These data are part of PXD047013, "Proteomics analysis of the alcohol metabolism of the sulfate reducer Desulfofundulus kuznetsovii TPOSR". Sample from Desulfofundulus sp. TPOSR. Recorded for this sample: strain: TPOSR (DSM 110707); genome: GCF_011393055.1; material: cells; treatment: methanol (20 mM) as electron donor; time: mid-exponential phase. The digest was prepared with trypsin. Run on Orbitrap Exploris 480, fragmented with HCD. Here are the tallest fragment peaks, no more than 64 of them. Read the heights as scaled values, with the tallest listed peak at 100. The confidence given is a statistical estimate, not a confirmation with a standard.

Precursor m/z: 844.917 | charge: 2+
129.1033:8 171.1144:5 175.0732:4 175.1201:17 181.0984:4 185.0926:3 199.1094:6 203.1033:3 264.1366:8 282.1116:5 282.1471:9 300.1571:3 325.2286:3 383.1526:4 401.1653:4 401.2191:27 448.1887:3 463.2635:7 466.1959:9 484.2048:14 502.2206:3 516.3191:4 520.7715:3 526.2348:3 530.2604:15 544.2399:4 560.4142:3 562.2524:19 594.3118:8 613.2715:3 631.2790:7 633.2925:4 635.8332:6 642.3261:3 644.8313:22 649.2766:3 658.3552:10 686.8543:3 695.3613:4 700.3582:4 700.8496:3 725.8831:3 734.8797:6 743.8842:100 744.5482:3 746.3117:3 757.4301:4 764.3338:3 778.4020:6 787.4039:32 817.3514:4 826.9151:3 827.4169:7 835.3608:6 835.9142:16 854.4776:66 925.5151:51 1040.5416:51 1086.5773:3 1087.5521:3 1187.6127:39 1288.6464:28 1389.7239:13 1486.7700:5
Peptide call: DSPTTFDAPVKEPER
How sure: confident
Modified residues: none | Chemical formula: C73H113N19O27 | Backbone bonds with an ion: 13 of 14 | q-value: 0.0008 | Termini: one end was not made by the enzyme | Order not fixed by the main ion series: P13-E14
Fragment assignments: 175.12 is y1+ +R, 401.22 is y3+ +PE, 530.26 is y4+ +E, 658.36 is y5+ +K, 757.43 is y6+ +V, 854.48 is y7+ +P, 925.52 is y8+ +A, 463.26 is y8++, 1040.54 is y9+ +D, 520.77 is y9++, 1187.61 is y10+ +F, 594.31 is y10++, 1288.65 is y11+ +T, 644.83 is y11++, 1389.72 is y12+ +T, 695.36 is y12++, 1486.77 is y13+ +P, 743.88 is y13++, 787.40 is y14++ +S, 401.17 is b4+, 502.22 is b5+ +T, 649.28 is b6+ +F, 835.36 is b8+ +DA, 635.83 is y11-H2O++, 686.85 is y12-NH3++, 734.88 is y13-H2O++, 778.40 is y14-H2O++, 282.11 is b3-H2O+, 383.15 is b4-H2O+, 484.20 is b5-H2O+, 631.28 is b6-H2O+, 746.31 is b7-H2O+, 817.35 is b8-H2O+, 175.07 is a2+, 835.91 is precursor-H2O++, 171.11 is int. PT-CO, 181.10 is int. PT-H2O, 185.09 is int. SP, 199.11 is int. PT, 203.10 is int. TT, 282.15 is int. PTT-H2O, 300.16 is int. PTT, 562.25 is int. PTTFD, 633.29 is int. PTTFDA